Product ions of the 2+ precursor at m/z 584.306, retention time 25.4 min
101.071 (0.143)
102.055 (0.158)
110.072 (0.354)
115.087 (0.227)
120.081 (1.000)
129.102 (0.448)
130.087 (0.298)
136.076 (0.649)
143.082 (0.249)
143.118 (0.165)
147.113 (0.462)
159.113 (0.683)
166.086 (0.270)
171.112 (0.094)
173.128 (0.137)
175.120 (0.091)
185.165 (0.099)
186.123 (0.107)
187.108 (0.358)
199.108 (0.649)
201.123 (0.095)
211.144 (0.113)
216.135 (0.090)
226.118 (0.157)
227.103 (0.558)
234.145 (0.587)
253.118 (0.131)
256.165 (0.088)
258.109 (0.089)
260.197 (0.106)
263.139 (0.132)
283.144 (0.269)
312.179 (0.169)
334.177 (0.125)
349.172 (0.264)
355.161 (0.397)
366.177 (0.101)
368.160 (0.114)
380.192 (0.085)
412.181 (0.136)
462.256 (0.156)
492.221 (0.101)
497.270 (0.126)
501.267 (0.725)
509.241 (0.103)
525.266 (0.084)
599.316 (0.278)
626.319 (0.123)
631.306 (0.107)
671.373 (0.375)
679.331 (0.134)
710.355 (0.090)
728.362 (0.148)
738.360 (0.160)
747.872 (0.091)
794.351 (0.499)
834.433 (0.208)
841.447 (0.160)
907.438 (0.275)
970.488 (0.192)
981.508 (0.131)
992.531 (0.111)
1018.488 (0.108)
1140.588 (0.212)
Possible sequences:
1) SVFYGLPQEK (confident)
Mods: none
Chemical formula: C55H82N12O16
Bond coverage: 5 of 9
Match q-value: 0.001
Species: Saccharomyces cerevisiae
Precursor neutral mass: 1166.597 Da
Residues the ladder does not order: S1-V2, G5-L6, P7-E9
Peaks accounted for:
101.071: immonium Q
102.055: immonium E
120.081: immonium F
129.102: y1-H2O
130.087: y1-NH3
136.076: immonium Y
147.113: y1
159.113: a2
187.108: b2
334.177: b3
355.161: int. PQE
368.160: int. FYG
501.267: y4
671.373: y6
834.433: y7
981.508: y8

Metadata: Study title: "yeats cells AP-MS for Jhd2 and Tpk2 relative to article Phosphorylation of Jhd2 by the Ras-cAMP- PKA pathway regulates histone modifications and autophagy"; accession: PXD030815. Sample organism: Saccharomyces cerevisiae. Sample details: material: affinity-purified protein complexes from cell lysate; medium: YPD rich medium; time: grown to OD600 1.0; extract: anti-FLAG or IgG bead affinity purification, on-bead trypsin digest. The digestion used trypsin. MS/MS on Q Exactive HF, fragmentation by HCD.